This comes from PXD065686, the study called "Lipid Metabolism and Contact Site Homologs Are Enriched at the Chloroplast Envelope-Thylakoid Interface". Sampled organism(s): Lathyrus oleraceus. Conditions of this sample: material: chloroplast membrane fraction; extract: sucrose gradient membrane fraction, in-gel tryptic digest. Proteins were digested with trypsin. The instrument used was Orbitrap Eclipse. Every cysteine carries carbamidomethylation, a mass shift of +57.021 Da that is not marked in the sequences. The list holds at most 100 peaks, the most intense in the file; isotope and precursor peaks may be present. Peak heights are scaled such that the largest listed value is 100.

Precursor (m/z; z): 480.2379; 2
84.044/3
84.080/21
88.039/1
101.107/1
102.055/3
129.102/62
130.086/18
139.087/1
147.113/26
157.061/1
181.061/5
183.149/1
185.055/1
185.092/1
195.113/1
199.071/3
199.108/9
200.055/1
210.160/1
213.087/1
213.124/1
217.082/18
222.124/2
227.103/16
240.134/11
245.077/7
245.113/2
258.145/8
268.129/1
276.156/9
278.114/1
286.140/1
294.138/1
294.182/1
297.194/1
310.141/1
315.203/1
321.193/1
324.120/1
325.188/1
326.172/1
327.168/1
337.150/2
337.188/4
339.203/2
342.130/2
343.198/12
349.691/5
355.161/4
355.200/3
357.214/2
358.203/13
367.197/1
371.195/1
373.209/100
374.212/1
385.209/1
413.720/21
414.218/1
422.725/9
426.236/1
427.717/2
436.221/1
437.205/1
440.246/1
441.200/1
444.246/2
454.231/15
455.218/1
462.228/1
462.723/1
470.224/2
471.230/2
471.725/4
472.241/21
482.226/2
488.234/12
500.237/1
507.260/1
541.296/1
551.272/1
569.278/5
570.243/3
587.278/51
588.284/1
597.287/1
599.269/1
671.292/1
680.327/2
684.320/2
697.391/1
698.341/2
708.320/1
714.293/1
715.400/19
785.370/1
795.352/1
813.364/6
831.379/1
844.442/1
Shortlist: {"DEKVDPEK": 0.99}
Calculated mass: 958.4607 Da
Explained intensity: 80%
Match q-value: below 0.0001
Species: Pisum sativum
Order not fixed by the main ion series: K3-V4
Explained peaks:
  147.113 y1
  276.156 y2
  373.209 y3
  488.234 y4
  715.400 y6
  358.203 y6^2
  844.442 y7
  422.725 y7^2
  245.077 b2
  472.241 b4
  294.138 b5^2
  684.320 b6
  813.364 b7
  129.102 y1-H2O
  130.086 y1-NH3
  258.145 y2-H2O
  355.200 y3-H2O
  470.224 y4-H2O
  697.391 y6-H2O
  349.691 y6-NH3^2
  413.720 y7-H2O^2
  355.161 b3-H2O
  454.231 b4-H2O
  455.218 b4-NH3
  570.243 b5-NH3
  795.352 b7-H2O
  88.039 a1
  217.082 a2
  444.246 a4
  785.370 a7
  471.230 precursor-H2O^2
  471.725 precursor-NH3^2
  185.092 int(DP-CO)
  199.108 int(PE-CO)
  213.087 int(DP)
  227.103 int(PE)
  324.120 int(DPE-H2O)
  339.203 int(EKV-H2O)
  342.130 int(DPE)
  343.198 int(KVD)
  357.214 int(EKV)
  441.200 int(VDPE)
  84.044 E-H2O immonium
  84.080 K-NH3 immonium
  101.107 K immonium
  102.055 E immonium
  374.212 y3 isotope
  414.218 y7-H2O^2 isotope